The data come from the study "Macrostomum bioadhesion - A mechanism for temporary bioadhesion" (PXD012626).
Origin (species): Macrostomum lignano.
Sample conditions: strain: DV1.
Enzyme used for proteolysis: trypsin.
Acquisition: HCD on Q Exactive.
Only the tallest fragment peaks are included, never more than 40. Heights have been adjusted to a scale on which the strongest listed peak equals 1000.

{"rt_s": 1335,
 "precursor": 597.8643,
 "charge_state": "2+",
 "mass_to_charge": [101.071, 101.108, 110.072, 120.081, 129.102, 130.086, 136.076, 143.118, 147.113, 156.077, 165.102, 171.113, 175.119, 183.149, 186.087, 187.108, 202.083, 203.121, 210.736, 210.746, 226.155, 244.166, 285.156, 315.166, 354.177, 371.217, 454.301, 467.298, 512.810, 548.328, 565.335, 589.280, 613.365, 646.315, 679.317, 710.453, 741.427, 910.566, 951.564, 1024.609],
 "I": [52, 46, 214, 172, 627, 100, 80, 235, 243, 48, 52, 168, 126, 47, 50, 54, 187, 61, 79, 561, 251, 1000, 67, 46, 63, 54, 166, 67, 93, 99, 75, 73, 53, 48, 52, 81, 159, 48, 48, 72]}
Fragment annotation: immonium Q at 101.071, immonium K at 101.108, y_1-H2O at 129.102, y_1-NH3 at 130.086, a_2 at 143.118, y_1 at 147.113, b_2 at 171.113, internal-AN at 186.087, internal-NS at 202.083, y_2-H2O at 226.155, y_2 at 244.166, b_3 at 285.156, internal-NSL at 315.166, b_4-H2O at 354.177, b_7^2+ at 371.217, y_4 at 454.301, internal-LKQP at 467.298, y_9^2+ at 512.810, y_10^2+ at 548.328, y_5-NH3 at 565.335, b_6 at 613.365, y_6 at 710.453, b_7 at 741.427, y_8 at 910.566, b_9 at 951.564, y_9 at 1024.609
Rank 1: VANSLKQPLPK (99%)
Modified residues: none
Chemical formula: C54H95N15O15
Calculated mass: 1193.7132 Da
Precursor mass error: +0.7 ppm
Matched intensity: 71%
Backbone bonds with an ion: 8 of 10
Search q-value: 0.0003
Source protein: Uncharacterized protein (BOX15_Mlig001664g2, A0A267EXY0)
Observed mass: 1193.714 Da
Residues whose order the peaks leave open: S4-L5, P8-L9